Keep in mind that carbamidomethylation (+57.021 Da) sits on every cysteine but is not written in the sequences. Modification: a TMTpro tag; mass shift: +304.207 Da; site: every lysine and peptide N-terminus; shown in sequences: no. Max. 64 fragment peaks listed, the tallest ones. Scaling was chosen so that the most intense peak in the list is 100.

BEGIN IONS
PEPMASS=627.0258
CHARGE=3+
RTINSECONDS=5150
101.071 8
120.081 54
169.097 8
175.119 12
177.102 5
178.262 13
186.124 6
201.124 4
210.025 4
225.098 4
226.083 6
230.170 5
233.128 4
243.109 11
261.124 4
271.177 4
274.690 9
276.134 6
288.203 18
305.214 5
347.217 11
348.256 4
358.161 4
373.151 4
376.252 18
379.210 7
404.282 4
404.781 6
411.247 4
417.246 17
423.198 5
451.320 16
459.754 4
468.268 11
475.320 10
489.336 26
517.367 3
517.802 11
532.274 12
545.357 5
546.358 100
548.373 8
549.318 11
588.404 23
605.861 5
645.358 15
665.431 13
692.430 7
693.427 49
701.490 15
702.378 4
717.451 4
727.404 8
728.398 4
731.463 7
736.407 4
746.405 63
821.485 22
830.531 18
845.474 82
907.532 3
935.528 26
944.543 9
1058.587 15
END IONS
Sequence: ALGFQNVVTIDELR
Estimated probability: 99%
Modified residues: only the fixed ones
Calculated mass: 1878.0536 Da
Precursor mass error: +1.1 ppm
Matched intensity: 68%
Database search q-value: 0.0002
Observed mass: 1878.056 Da
Marked peaks: 175.119 y1 | 288.203 y2 | 417.246 y3 | 532.274 y4 | 645.358 y5 | 746.405 y6 | 845.474 y7 | 944.543 y8 | 1058.587 y9 | 376.252 b1 | 489.336 b2 | 546.358 b3 | 693.427 b4 | 821.485 b5 | 935.528 b6 | 271.177 y2-NH3 | 728.398 y6-H2O | 348.256 a1 | 665.431 a4 | 907.532 a6 | 201.124 internal VT | 243.109 internal QN | 276.134 internal FQ | 358.161 internal IDE | 101.071 Imm-Q | 120.081 Imm-F | 305.214 tag ion

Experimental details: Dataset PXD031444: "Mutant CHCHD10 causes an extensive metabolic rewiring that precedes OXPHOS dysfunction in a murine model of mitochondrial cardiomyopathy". Species of origin: Mus musculus. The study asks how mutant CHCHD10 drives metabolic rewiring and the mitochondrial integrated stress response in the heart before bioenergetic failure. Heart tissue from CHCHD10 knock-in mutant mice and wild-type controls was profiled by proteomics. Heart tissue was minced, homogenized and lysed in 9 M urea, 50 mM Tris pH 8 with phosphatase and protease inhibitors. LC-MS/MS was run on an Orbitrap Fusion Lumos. Sample details: material: heart. Cleavage enzyme: trypsin. The peptide ions were fragmented by HCD; the mass spectrometer was Orbitrap Fusion Lumos.